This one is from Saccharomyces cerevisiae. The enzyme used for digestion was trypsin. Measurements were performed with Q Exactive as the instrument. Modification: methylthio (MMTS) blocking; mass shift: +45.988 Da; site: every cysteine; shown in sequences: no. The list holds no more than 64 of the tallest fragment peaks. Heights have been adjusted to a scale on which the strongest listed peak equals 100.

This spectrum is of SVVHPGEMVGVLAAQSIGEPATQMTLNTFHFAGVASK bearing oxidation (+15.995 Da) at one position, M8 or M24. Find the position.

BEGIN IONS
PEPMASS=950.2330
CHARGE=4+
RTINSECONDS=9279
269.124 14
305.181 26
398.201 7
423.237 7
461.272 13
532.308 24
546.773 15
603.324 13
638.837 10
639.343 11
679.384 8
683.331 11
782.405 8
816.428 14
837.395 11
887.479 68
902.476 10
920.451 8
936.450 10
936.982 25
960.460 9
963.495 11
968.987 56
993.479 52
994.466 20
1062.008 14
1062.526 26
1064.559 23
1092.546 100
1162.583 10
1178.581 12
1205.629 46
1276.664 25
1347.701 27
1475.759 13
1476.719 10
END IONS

The site is M24, and the peptide is written SVVHPGEMVGVLAAQSIGEPATQM[+15.9949]TLNTFHFAGVASK. Agreement with y18++ at 968.987, b10 at 993.479 and b11 at 1092.546 is found for M24 but not for M8.

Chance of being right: 99%
Annotation: 305.181 = y3, 398.201 = internal-PATQ, 423.237 = b4, 461.272 = y5, 532.308 = y6, 546.773 = b11++, 603.324 = b12++, 638.837 = b13++, 639.343 = b13++ iso1, 679.384 = y7, 816.428 = y8, 837.395 = b8, 920.451 = y17++, 936.450 = b9, 936.982 = y18-CH4SO++, 960.460 = y18-NH3++, 963.495 = y9, 968.987 = y18++, 993.479 = b10, 1062.008 = y20++, 1064.559 = y10, 1092.546 = b11, 1178.581 = y11, 1205.629 = b12, 1276.664 = b13, 1347.701 = b14, 1475.759 = b15